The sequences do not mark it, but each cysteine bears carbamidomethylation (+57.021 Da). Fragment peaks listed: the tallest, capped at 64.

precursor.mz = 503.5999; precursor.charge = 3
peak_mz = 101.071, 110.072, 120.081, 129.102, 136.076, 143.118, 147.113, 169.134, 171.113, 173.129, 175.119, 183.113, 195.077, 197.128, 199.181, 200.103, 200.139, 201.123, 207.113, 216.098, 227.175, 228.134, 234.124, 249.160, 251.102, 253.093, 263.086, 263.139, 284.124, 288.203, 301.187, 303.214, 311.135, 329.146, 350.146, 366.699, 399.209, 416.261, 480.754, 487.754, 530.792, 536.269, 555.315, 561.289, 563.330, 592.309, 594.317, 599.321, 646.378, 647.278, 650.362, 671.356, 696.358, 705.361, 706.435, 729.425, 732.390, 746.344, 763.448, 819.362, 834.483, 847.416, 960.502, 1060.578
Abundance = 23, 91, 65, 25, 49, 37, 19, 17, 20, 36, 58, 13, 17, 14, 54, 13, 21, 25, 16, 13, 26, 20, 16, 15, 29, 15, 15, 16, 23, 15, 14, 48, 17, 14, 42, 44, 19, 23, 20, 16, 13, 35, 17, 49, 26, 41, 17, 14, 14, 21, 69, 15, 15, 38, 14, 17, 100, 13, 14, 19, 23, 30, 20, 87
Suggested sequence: VPDHPEALSFQIR (prob. 0.99)
Modifications: none; Calculated monoisotopic mass: 1507.7783 Da; Mass error: -0.3 ppm; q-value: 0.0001; Protein match: Phosphatidylinositol 3,4,5-trisphosphate-dependent Rac exchanger 1 protein (Prex1, Q69ZK0); Precursor neutral mass: 1507.778 Da; Order taken from the database: P5-E6
Peak labels: 110.072 is imm H; 1060.578 is y9+; 650.362 is y5+; 120.081 is imm F; 175.119 is y1+; 350.146 is internal PDH; 705.361 is y12++; 563.330 is y4+; 834.483 is y7+; 101.071 is imm Q; 416.261 is y3+; 647.278 is internal PDHPEA; 169.134 is a2+; 288.203 is y2+; 696.358 is y12-H2O++; 197.128 is b2+; 599.321 is y10++; 763.448 is y6+; 530.792 is y9++; 746.344 is b7+
Likely co-fragmented peptide: LLEAQVATGGIIDPVHSHR/4 at m/z 504.03, with 227.175 is b2+; 399.209 is y3+; 536.269 is y4+; 555.315 is b5+; 732.390 is y6+; 847.416 is y7+; 960.502 is y8+

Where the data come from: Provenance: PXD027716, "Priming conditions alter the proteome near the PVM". Material from Mus musculus was analysed. Conditions of this sample: strain: T. gondii ME49 expressing GFP and luciferase; material: bone marrow-derived dendritic cells; treatment: Toxoplasma gondii infection; time: 2 h post-infection. The peptides result from digestion with trypsin. Instrument used: Q Exactive HF. Fragmentation used: HCD.